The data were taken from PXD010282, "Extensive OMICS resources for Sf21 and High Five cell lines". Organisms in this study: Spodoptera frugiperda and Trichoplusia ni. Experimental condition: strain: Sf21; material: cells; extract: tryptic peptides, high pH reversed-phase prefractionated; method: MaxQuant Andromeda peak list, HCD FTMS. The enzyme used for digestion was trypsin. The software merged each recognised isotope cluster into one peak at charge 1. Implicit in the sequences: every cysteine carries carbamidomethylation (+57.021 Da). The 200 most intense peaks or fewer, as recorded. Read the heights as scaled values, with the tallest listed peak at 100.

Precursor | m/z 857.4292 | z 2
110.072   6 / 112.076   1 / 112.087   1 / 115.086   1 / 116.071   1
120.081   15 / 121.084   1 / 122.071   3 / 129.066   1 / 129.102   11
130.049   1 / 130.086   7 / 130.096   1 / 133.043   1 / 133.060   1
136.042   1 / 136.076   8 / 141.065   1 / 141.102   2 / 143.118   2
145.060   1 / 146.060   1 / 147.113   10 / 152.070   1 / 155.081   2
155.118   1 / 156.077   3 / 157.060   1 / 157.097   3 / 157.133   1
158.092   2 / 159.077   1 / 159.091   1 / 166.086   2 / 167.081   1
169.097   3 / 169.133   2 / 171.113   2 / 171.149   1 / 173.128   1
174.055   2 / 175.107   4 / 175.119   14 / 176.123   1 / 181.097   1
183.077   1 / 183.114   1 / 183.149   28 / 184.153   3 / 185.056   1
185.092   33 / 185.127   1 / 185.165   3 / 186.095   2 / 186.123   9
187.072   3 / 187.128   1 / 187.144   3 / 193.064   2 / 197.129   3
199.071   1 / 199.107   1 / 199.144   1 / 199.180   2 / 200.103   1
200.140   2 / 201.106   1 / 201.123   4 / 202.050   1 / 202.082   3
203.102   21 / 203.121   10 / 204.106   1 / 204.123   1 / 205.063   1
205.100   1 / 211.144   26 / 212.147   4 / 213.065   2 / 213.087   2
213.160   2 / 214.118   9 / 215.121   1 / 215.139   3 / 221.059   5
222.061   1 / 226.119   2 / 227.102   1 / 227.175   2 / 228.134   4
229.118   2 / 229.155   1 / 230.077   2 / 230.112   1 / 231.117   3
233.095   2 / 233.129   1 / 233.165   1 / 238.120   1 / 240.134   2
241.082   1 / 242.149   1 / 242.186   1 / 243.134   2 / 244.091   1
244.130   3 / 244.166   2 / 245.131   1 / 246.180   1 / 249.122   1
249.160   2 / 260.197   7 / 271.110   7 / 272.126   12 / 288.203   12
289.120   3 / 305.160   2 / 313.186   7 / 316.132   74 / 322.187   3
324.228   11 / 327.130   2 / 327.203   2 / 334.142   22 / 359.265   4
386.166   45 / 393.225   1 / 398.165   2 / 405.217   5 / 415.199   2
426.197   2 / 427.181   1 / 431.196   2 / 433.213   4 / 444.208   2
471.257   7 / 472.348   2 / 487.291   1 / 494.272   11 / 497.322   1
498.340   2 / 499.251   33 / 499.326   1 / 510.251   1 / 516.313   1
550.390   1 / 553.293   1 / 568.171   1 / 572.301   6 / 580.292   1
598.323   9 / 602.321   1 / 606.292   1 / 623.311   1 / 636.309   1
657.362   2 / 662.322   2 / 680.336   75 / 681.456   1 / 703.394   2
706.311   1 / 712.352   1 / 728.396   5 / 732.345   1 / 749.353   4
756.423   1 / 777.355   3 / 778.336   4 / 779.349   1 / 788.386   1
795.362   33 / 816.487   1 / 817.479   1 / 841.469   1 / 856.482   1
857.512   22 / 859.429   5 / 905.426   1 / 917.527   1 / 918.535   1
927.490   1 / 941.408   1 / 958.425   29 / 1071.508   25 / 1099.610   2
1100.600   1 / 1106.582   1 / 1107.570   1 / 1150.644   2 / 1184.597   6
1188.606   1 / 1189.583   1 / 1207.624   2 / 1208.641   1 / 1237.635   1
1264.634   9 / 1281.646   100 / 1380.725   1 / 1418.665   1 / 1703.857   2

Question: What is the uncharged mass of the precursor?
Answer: Using (m/z − 1.00728) × 2, the mass is 1712.844 Da.

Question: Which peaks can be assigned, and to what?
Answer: 175.119 y1, 322.187 y2, 393.225 y3, 494.272 y4, 623.311 y5, 680.336 y6, 795.362 y7, 958.425 y8, 1071.508 y9, 1184.597 y10, 1281.646 y11, 1380.725 y12, 203.102 b2, 334.142 b3, 433.213 b4, 158.092 y1-NH3, 305.160 y2-NH3, 606.292 y5-NH3, 662.322 y6-H2O, 777.355 y7-H2O, 778.336 y7-NH3, 941.408 y8-NH3, 185.092 b2-H2O, 316.132 b3-H2O, 415.199 b4-H2O, 175.107 a2, 405.217 a4, 159.077 internal GE-CO, 169.133 internal VP-CO, 183.149 internal PI-CO, 187.072 internal GE, 197.129 internal VP, 199.180 internal IL-CO, 203.121 internal MV-CO, 205.100 internal TM-CO, 211.144 internal PI, 227.175 internal IL, 231.117 internal MV, 233.095 internal TM, 324.228 internal PIL, 487.291 internal PILY, 602.321 internal PILYN[Deamidated], 112.087 imm(R-NH3), 120.081 imm(F), 136.076 imm(Y), 121.084 imm(F) iso1, 176.123 y1 iso1, 184.153 internal PI-CO iso1, 186.095 b2-H2O iso1, 204.106 b2 iso1, 204.123 internal MV-CO iso1, 212.147 internal PI iso1

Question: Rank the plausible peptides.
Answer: TTMVPILYN[Deamidated]GETAFR
Probability: 99%

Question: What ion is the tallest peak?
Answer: The peak at m/z 1281.646 comes from y11, that is, the last 11 residues (PILYNGETAFR), charge 1+.